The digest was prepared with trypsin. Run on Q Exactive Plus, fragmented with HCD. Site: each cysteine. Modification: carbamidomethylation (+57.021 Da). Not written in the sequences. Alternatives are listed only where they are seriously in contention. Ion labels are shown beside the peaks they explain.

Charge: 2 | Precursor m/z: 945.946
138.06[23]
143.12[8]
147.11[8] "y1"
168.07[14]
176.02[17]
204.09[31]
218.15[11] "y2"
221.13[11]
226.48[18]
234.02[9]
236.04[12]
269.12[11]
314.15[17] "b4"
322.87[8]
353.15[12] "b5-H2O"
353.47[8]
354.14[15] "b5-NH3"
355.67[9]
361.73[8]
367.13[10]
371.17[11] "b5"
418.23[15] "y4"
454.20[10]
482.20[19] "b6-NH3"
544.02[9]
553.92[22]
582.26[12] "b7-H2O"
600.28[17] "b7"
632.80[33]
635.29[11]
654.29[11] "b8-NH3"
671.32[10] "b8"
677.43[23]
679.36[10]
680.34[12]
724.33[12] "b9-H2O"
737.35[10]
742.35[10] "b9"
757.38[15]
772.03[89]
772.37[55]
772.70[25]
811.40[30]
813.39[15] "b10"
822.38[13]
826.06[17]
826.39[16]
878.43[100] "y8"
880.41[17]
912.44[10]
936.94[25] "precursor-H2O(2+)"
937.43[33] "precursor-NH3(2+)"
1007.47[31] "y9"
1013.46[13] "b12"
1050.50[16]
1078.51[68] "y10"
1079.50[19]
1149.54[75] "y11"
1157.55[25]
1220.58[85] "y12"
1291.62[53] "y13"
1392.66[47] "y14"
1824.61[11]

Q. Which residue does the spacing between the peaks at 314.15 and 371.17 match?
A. With a residue mass of 57.02, glycine (G) matches the gap of 57.02.

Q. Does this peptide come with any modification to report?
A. Nope.

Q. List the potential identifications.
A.
1. AGANGQTAAAAEPFSEEAAK	0.99

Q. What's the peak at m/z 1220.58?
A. You are looking at y12 at m/z 1220.58, which corresponds to the last 12 residues (AAAEPFSEEAAK), charge 1+.

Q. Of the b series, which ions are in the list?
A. b4, b5, b7, b8, b9, b10 and b12.

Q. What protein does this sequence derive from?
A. Staphylococcal nuclease domain-containing protein 1 (WBGene00092442, A0A2A6B5U6, Pristionchus pacificus), residues 1080 to 1099.

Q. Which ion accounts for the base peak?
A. It is y8 at m/z 878.43: the last 8 residues (PFSEEAAK), charge 1+.